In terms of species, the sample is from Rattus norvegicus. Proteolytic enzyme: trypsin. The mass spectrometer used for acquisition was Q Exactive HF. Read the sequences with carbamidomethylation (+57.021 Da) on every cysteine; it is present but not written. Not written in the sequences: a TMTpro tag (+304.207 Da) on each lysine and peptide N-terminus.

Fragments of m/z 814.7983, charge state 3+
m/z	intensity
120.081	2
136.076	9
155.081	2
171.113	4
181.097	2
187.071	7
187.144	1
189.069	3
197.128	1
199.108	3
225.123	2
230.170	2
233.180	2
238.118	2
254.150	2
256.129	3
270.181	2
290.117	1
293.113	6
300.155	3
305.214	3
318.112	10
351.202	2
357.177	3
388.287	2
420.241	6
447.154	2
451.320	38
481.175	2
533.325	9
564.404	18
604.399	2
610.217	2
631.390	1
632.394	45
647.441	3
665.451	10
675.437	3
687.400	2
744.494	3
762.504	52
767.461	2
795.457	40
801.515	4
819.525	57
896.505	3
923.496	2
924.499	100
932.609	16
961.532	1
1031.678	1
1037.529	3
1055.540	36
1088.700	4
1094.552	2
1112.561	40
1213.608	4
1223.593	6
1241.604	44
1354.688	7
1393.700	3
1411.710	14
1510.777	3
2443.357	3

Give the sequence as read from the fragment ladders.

Precursor m/z = 814.7983, charge = 3+, neutral mass = 2441.373 Da.

y series, read from the C-terminus, beginning at water plus a proton (19.018):
y1 451.320: +432.302 = K(+304.21)
y2 564.404: +113.084 = L/I
y3 665.451: +101.047 = T
y4 762.504: +97.053 = P
y5 819.525: +57.021 = G
y6 932.609: +113.084 = L/I
y7 1031.678: +99.069 = V
y8 1088.700: +57.022 = G
Final y -> MH+: 1353.68 = unidentified residues

b ladder as read from the N-terminus, with a proton (1.007) as the base:
b1 420.241: +419.234 = D with the terminal +304.21
b2 533.325: +113.084 = L/I
b3 632.394: +99.069 = V
b4 795.457: +163.063 = Y
b5 924.499: +129.042 = E
b6 1055.540: +131.041 = M
b7 1112.561: +57.021 = G
b8 1241.604: +129.043 = E
b9 1354.688: +113.084 = L/I
b10 1411.710: +57.022 = G
b11 1510.777: +99.067 = V

Record: peptide DIVYEMGELGVLGPTIK, matched; mass 2441.374 Da, calculated. Telling L from I takes more than these masses.

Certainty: 0.99
Annotation:
136.076: imm Y
155.081: int GP
171.113: int LG
181.097: int PT-H2O
187.071: int GE
189.069: int MG
199.108: int PT
238.118: int GPT-H2O
256.129: int GPT
270.181: int LGV
293.113: int YE
300.155: int GEL
305.214: whole tag
318.112: int EMG
357.177: int GELG
420.241: b1
447.154: int EMGE
451.320: y1
481.175: int YEMG
533.325: b2
564.404: y2
604.399: a3
632.394: b3
647.441: y3-H2O
665.451: y3
744.494: y4-H2O
762.504: y4
767.461: a4
795.457: b4
801.515: y5-H2O
819.525: y5
896.505: a5
924.499: b5
932.609: y6
1031.678: y7
1037.529: b6-H2O
1055.540: b6
1088.700: y8
1094.552: b7-H2O
1112.561: b7
1213.608: a8
1223.593: b8-H2O
1241.604: b8
1354.688: b9
1393.700: b10-H2O
1411.710: b10
1510.777: b11